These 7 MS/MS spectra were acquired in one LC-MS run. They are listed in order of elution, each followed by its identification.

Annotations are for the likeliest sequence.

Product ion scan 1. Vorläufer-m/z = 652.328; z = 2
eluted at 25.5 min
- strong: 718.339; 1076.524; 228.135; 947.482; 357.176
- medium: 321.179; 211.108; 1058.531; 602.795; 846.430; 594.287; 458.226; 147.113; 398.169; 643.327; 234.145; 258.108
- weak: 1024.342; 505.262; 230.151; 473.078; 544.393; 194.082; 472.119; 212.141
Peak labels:
mz,ion
147.113,y1
234.145,y2
321.179,y3
718.339,y7
846.430,y8
947.482,y9
1076.524,y10
602.795,y11++
228.135,b2
357.176,b3
458.226,b4
594.287,y11-NH3++
211.108,b2-NH3
643.327,precursor-H2O++
212.141,internal-TK-H2O
230.151,internal-TK
258.108,internal-QE
398.169,internal-PNAD
Candidate: VQETKPNADSSK (prob. 99%)
Modified residues: none | Calculated monoisotopic mass: 1302.6416 Da | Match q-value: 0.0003 | Order not fixed by the main ion series: P6-D9

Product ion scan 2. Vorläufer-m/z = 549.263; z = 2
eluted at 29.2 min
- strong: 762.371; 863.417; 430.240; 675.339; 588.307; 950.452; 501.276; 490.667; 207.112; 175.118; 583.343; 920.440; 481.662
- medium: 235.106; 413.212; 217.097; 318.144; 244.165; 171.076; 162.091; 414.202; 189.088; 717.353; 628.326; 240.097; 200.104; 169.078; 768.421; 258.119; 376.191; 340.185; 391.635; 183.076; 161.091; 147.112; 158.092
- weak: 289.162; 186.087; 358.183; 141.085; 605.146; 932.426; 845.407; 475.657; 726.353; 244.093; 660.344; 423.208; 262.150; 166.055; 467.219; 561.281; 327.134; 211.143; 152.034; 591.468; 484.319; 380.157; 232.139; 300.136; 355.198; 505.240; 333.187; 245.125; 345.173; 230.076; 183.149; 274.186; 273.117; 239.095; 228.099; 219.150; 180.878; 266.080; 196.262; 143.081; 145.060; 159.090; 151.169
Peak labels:
mz,ion
175.118,y1
262.150,y2
333.187,y3
430.240,y4
501.276,y5
588.307,y6
675.339,y7
762.371,y8
863.417,y9
950.452,y10
235.106,b2
158.092,y1-NH3
245.125,y2-NH3
413.212,y4-NH3
845.407,y9-H2O
423.208,y9-H2O++
467.219,y10-NH3++
217.097,b2-H2O
318.144,b3-H2O
207.112,a2
Candidate: FSTSSSAPASR (prob. 99%)
Modified residues: none | Calculated monoisotopic mass: 1096.5149 Da | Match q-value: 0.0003 | Taxon: Arabidopsis thaliana | Order not fixed by the main ion series: none

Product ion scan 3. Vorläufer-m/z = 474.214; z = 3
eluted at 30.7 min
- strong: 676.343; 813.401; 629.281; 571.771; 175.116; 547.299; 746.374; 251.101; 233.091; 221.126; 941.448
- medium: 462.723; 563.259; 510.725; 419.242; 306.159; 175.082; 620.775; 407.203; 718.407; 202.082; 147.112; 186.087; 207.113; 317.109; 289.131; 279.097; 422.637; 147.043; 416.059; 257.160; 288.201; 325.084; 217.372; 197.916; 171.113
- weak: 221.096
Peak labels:
mz,ion
175.116,y1
306.159,y2
419.242,y3
547.299,y4
676.343,y5
813.401,y6
407.203,y6++
941.448,y7
571.771,y9++
629.281,y10++
279.097,b2
289.131,y2-NH3
462.723,y7-NH3++
563.259,y9-NH3++
620.775,y10-NH3++
251.101,a2
202.082,internal-SN
317.109,internal-DSN
Candidate: YDSNQHEQLMR (prob. 99%)
Modified residues: none | Calculated monoisotopic mass: 1419.6201 Da | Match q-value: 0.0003 | Order not fixed by the main ion series: S3-N4

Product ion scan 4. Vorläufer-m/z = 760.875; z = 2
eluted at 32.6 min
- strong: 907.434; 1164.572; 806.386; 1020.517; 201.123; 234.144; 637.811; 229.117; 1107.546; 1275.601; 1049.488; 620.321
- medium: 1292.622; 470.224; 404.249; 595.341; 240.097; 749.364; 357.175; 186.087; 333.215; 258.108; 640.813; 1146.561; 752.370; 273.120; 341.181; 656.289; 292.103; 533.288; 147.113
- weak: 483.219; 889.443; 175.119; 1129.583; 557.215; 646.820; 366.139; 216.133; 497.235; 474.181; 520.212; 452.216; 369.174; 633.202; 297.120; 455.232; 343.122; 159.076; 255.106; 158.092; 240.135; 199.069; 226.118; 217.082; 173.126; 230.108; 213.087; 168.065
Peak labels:
mz,ion
147.113,y1
234.144,y2
333.215,y3
404.249,y4
533.288,y5
620.321,y6
749.364,y7
806.386,y8
907.434,y9
1020.517,y10
1107.546,y11
1164.572,y12
1292.622,y13
646.820,y13++
229.117,b2
357.175,b3
216.133,y2-H2O
1146.561,y12-H2O
1275.601,y13-NH3
637.811,y13-H2O++
483.219,b5-H2O
201.123,a2
158.092,internal-QG-CO
159.076,internal-TG
186.087,internal-QG
199.069,internal-ES-H2O
217.082,internal-ES
240.097,internal-EQ-H2O
255.106,internal-QGS-H2O
258.108,internal-EQ
273.120,internal-QGS
Candidate: VEQGSLTGESEAVSK (prob. 99%)
Modified residues: none | Calculated monoisotopic mass: 1519.7366 Da | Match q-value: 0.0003 | Order not fixed by the main ion series: V1-E2

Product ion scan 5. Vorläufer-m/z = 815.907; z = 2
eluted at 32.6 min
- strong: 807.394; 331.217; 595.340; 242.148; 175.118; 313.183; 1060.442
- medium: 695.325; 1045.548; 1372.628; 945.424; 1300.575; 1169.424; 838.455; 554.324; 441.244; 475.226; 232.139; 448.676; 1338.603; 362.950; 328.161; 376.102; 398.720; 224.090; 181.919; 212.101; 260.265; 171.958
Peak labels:
mz,ion
175.118,y1
331.217,y2
695.325,y12++
242.148,b2
313.183,b3
441.244,b4
554.324,b5
1300.575,b12
1060.442,y9-NH3
1372.628,y12-NH3
807.394,precursor-NH3++
328.161,internal-QAQ
Candidate: LQAQLMNNANSDRR (prob. 90%)
Modified residues: none | Calculated monoisotopic mass: 1629.8005 Da | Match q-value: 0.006 | Order not fixed by the main ion series: L1-Q2, M6-D12

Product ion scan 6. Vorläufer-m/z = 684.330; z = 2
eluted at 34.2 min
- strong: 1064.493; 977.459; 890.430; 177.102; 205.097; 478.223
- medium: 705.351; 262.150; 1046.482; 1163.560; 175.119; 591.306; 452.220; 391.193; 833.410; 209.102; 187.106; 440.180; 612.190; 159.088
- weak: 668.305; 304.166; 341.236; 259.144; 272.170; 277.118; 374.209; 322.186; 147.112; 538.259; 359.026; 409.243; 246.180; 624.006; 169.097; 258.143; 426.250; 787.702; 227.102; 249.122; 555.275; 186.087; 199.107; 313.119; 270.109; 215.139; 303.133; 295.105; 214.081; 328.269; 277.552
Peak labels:
mz,ion
175.119,y1
262.150,y2
591.306,y5
705.351,y6
833.410,y7
1064.493,y10
1163.560,y11
205.097,b2
304.166,b3
391.193,b4
478.223,b5
890.430,b9
977.459,b10
1046.482,y10-H2O
177.102,a2
169.097,internal-VS-H2O
186.087,internal-GQ
187.106,internal-VS
Candidate: GFVSSGQNLSESR (prob. 99%)
Modified residues: none | Calculated monoisotopic mass: 1366.6477 Da | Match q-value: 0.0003 | Order not fixed by the main ion series: G1-F2

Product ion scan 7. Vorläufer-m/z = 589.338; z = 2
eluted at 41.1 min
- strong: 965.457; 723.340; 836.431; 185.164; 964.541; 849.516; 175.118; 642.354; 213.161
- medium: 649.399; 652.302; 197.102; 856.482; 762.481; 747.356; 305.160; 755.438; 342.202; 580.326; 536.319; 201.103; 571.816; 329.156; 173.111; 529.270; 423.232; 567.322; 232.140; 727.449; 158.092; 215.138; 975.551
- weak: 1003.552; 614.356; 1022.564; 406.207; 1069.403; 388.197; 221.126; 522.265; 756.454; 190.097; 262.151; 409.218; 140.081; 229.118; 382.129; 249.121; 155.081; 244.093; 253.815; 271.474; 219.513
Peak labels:
mz,ion
175.118,y1
423.232,y3
536.319,y4
649.399,y5
762.481,y6
849.516,y7
964.541,y8
329.156,b3
529.270,b5
642.354,b6
755.438,b7
856.482,b8
1003.552,b9
158.092,y1-NH3
305.160,y2-NH3
406.207,y3-NH3
197.102,b2-NH3
614.356,a6
975.551,a9
580.326,precursor-H2O++
Candidate: GRDSIILTFR (prob. 99%)
Modified residues: none | Calculated monoisotopic mass: 1176.6615 Da | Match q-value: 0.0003 | Order not fixed by the main ion series: G1-R2

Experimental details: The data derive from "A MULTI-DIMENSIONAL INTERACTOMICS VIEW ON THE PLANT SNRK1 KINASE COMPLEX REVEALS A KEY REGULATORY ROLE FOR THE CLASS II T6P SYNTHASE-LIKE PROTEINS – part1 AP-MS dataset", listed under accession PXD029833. Organism(s): Arabidopsis thaliana. The sample was digested using trypsin.